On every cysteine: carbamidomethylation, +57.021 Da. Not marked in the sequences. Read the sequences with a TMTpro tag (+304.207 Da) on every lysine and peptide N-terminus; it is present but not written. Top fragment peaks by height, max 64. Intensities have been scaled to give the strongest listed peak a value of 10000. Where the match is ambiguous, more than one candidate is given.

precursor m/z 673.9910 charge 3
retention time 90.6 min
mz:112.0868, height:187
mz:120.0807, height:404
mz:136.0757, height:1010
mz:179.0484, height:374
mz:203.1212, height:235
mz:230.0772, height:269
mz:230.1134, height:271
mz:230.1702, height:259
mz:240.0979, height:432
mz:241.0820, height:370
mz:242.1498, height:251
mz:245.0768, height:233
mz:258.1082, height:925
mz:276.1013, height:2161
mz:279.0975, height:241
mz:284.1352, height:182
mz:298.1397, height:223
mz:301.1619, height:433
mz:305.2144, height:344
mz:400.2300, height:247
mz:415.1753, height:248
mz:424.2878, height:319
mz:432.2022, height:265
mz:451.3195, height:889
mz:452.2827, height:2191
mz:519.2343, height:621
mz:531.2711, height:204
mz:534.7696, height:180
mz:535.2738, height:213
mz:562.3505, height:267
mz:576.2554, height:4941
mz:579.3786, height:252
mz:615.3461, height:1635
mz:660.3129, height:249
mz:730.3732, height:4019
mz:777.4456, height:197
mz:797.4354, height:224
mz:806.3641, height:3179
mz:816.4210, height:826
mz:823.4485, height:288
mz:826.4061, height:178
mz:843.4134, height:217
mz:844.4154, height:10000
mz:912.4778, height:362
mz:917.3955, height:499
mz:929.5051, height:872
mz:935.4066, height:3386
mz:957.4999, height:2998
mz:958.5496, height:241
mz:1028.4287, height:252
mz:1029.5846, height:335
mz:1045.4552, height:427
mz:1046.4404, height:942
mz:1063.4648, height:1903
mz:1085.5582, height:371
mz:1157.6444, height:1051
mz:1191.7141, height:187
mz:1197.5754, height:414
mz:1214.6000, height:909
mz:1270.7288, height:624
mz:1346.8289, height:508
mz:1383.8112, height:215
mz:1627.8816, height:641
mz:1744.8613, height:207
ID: FYDNIQEMVGSRPC
Est. probability: 99%
Competing matches: nothing close
Formula: C81[13C]7H135N21[15N]2O27S2
Error: -0.1 ppm
Share of listed intensity explained: 84%
Backbone bonds with an ion: 12 of 13
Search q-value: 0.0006
Protein: Sodium- and chloride-dependent GABA transporter 1 (Slc6a1, P23978)
Organism: Rattus norvegicus
Precursor neutral mass: 2018.951 Da
Identified fragments: [(179.0484, "y1+"), (276.1013, "y2+"), (432.2022, "y3+"), (519.2343, "y4+"), (576.2554, "y5+"), (806.3641, "y7+"), (935.4066, "y8+"), (1063.4648, "y9+"), (452.2827, "b1+"), (615.3461, "b2+"), (730.3732, "b3+"), (844.4154, "b4+"), (957.4999, "b5+"), (1085.5582, "b6+"), (1214.6000, "b7+"), (1744.8613, "b12+"), (415.1753, "y3-NH3+"), (917.3955, "y8-H2O+"), (1045.4552, "y9-H2O+"), (1046.4404, "y9-NH3+"), (826.4061, "b4-H2O+"), (1197.5754, "b7-NH3+"), (424.2878, "a1+"), (816.4210, "a4+"), (929.5051, "a5+"), (230.0772, "DN internal"), (230.1134, "QE-CO internal"), (240.0979, "QE-H2O internal"), (242.1498, "IQ internal"), (258.1082, "QE internal"), (279.0975, "YD internal"), (301.1619, "GSR internal"), (400.2300, "VGSR internal"), (112.0868, "R-NH3 immonium"), (120.0807, "F immonium"), (136.0757, "Y immonium"), (305.2144, "intact tag")]

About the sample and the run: Sample organism: Rattus norvegicus. Experimental condition: material: hippocampus; time: young adult (8 weeks old at start); tmt mix: ethanol gavage and water gavage rats; fraction: 4. The digesting enzyme was trypsin. The instrument used was Q Exactive HF.